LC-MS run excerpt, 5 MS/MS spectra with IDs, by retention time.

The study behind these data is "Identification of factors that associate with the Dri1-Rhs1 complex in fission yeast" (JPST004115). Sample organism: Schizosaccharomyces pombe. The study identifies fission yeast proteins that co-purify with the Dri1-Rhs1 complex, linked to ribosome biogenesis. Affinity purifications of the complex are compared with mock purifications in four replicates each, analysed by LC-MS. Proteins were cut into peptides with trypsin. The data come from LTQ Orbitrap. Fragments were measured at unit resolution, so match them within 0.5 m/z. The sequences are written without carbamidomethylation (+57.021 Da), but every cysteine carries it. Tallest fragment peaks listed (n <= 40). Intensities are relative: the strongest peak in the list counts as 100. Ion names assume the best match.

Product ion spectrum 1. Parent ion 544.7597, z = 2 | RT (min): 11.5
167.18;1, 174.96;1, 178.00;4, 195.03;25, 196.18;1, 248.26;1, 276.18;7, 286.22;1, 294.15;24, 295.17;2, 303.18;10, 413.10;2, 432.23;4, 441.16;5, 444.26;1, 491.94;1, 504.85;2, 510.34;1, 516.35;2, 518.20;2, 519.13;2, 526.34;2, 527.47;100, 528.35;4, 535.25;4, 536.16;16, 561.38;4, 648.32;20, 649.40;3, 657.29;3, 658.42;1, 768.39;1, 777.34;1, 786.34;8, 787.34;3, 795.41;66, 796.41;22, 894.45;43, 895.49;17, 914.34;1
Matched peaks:
195.03: b2+
276.18: b3-H2O+
294.15: b3+
303.18: y2+
432.23: y3+
441.16: b4+
516.35: y8++
561.38: y4+
648.32: y5+
649.40: y5+ isotope
657.29: b6+
658.42: b6+ isotope
777.34: y6-H2O+
786.34: b7+
787.34: b7+ isotope
795.41: y6+
796.41: y6+ isotope
894.45: y7+
895.49: y7+ isotope
Call: GHVFSEEQR, 0.99
PTMs: none
Error: +0.2 ppm
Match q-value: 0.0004

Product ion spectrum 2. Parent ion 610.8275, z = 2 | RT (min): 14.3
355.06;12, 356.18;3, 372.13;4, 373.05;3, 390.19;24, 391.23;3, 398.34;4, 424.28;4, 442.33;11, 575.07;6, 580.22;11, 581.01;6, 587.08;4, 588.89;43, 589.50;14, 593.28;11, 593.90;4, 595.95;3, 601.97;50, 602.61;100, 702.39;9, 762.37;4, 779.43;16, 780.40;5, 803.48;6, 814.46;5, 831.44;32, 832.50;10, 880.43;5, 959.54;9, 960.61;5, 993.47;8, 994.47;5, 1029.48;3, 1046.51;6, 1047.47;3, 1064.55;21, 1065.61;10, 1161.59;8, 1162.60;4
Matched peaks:
372.13: y3-H2O+
390.19: y3+
391.23: y3+ isotope
424.28: b4-H2O+
442.33: b4+
601.97: precursor-H2O++
702.39: b6+
762.37: y6-NH3+
779.43: y6+
780.40: y6+ isotope
803.48: a7+
814.46: b7-NH3+
831.44: b7+
832.50: b7+ isotope
880.43: y7+
959.54: b8+
960.61: b8+ isotope
993.47: y8+
994.47: y8+ isotope
1029.48: b9-NH3+
1064.55: y9+
1065.61: y9+ isotope
Call: RALTPYEQSR, 0.99
PTMs: none
Error: +7.8 ppm
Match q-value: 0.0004

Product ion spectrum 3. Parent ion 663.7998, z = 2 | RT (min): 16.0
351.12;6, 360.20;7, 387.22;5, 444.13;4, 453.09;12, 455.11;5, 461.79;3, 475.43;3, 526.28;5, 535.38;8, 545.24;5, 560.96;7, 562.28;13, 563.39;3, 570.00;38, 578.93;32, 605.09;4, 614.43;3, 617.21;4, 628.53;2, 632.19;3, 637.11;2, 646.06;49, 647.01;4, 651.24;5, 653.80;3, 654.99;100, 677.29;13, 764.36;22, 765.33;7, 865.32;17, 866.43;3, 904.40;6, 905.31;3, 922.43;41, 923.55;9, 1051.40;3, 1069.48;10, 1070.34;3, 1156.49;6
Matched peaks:
360.20: y3+
387.22: b4-H2O+
444.13: b5-H2O+
461.79: y9++
535.38: y10++
562.28: y5+
570.00: y11-H2O++
578.93: y11++
614.43: y12++
654.99: precursor-H2O++
677.29: y6+
764.36: y7+
765.33: b8+
865.32: y8+
866.43: y8+ isotope
904.40: y9-H2O+
922.43: y9+
923.55: y9+ isotope
1051.40: y10-H2O+
1069.48: y10+
1070.34: y10+ isotope
1156.49: y11+
Call: VASFGTSDSDNAR, 0.99
PTMs: none
Error: +0.2 ppm
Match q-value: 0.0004

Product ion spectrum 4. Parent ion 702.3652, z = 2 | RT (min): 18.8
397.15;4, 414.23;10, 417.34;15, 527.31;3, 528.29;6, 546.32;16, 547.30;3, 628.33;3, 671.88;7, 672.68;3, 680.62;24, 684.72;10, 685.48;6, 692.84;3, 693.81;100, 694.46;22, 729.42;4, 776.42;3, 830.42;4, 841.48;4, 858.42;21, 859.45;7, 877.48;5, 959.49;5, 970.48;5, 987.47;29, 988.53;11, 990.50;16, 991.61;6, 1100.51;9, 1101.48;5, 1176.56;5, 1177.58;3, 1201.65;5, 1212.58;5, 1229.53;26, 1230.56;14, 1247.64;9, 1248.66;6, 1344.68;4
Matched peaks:
397.15: b4-NH3+
414.23: b4+
417.34: y3+
527.31: b5+
528.29: y4-H2O+
546.32: y4+
547.30: y4+ isotope
628.33: b6+
693.81: precursor-H2O++
729.42: b7+
776.42: y6+
830.42: a8+
841.48: b8-NH3+
858.42: b8+
877.48: y7+
959.49: a9+
970.48: b9-NH3+
987.47: b9+
988.53: b9+ isotope
990.50: y8+
991.61: y8+ isotope
1100.51: b10+
1176.56: y10+
1177.58: y10+ isotope
1201.65: a11+
1212.58: b11-NH3+
1229.53: b11+
1247.64: y11+
1248.66: y11+ isotope
Call: RAGELTTEELER, 0.99
PTMs: none
Error: +7.6 ppm
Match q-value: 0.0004

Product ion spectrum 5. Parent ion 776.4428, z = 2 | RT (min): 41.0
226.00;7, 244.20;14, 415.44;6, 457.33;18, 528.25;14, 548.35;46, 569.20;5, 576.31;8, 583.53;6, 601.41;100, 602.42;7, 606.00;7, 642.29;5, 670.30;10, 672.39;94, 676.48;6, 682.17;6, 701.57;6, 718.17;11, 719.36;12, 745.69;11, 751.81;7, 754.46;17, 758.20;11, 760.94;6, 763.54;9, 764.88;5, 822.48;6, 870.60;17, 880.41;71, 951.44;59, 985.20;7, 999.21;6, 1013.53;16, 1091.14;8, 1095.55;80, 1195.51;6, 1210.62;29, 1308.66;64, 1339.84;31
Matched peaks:
226.00: y2-H2O+
244.20: y2+
457.33: b4+
548.35: y10++
583.53: y5-H2O+
601.41: y5+
602.42: y5+ isotope
606.00: y11++
670.30: y12++
672.39: y6+
682.17: b6+
754.46: y7-NH3+
763.54: b7-H2O+
870.60: y8+
880.41: b8+
951.44: b9+
1095.55: y10+
1195.51: b11+
1210.62: y11+
1308.66: b12+
1339.84: y12+
Call: LVEDPQVVAPFLPK, 0.99
PTMs: none
Error: +0.1 ppm
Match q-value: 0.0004